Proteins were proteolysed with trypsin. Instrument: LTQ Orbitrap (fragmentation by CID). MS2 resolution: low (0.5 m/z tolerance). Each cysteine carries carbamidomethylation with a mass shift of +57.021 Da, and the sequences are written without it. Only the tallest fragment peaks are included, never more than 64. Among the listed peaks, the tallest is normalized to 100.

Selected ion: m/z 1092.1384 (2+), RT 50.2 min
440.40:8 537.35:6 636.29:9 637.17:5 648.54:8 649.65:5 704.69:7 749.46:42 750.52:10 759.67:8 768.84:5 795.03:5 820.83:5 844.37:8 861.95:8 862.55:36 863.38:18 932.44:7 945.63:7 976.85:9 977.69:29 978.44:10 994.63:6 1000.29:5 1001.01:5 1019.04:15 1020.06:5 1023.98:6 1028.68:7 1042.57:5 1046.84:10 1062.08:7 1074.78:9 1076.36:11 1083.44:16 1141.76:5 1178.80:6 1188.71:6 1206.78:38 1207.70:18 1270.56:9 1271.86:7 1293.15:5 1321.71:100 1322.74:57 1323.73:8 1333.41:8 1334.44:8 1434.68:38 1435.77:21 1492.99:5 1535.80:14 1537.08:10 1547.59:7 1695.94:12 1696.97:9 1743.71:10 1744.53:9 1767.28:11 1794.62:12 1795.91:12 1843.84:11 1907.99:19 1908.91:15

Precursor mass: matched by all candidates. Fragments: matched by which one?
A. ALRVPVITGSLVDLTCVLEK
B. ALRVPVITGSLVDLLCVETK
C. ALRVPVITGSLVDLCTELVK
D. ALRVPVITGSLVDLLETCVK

Answer: A (ALRVPVITGSLVDLTCVLEK). b and y ions matched to peaks: 22 for A, 16 for B, 17 for C and 16 for D.

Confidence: fairly confident
Ions assigned: 1321.71 b13 | 1322.74 b13 isotope | 749.46 b7 or y6 | 1206.78 b12 | 1434.68 y13 | 862.55 y7 | 977.69 y8 or b10-NH3 | 1435.77 y13 isotope | 1907.99 b18 | 863.38 y7 isotope | 1207.70 b12 isotope | 1908.91 b18 isotope | 1019.04 b19 2+ | 1535.80 b15 | 1695.94 b16 | 1076.36 y9 | 1743.71 y16 | 636.29 b6 | 1696.97 b16 isotope | 1744.53 y16 isotope | 440.40 b4 | 648.54 y5 | 1333.41 y12 | 844.37 y7-H2O | 1334.44 y12 isotope | 1547.59 y14 | 1188.71 b12-H2O | 1178.80 a12 | 994.63 b10 | 537.35 b5 | 1000.29 y18 2+